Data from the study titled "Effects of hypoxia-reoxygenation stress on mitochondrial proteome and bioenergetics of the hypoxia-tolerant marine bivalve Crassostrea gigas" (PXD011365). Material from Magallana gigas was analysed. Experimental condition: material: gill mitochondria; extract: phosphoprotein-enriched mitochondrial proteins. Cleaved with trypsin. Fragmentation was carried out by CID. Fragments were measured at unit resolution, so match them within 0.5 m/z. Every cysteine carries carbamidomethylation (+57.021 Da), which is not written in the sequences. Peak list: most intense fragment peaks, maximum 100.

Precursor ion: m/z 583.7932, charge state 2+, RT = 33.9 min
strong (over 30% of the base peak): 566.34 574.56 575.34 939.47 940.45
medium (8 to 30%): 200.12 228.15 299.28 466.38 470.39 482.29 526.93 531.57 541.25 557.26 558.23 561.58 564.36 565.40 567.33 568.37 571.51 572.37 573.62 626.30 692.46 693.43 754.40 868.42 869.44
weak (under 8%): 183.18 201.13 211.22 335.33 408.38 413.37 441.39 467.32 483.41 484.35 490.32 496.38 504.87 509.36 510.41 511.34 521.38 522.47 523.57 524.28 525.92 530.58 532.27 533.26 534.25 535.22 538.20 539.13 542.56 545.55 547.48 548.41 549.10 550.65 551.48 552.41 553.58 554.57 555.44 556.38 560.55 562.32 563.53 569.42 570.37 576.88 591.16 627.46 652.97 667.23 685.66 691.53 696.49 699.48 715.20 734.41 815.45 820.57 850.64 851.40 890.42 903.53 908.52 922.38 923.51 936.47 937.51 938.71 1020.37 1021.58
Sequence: NIANQGSFSTK, very high, 99%
Modifications: none
Precursor mass error: -0.8 ppm
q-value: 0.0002
Fragment assignments:
  335.33 y(3) +STK
  482.29 y(4) +F
  626.30 y(6) +GS
  754.40 y(7) +Q
  868.42 y(8) +N
  939.47 y(9) +A
  470.39 y(9)(2+)
  526.93 y(10)(2+) +I
  228.15 b(2) +NI
  299.28 b(3) +A
  541.25 b(5) +NQ
  211.22 b(2)-17
  524.28 b(5)-17
  667.23 b(7)-18
  815.45 b(8)-17
  200.12 a(2)
  574.56 prec-18(2+)
  627.46 y(6)+i
  869.44 y(8)+i
  940.45 y(9)+i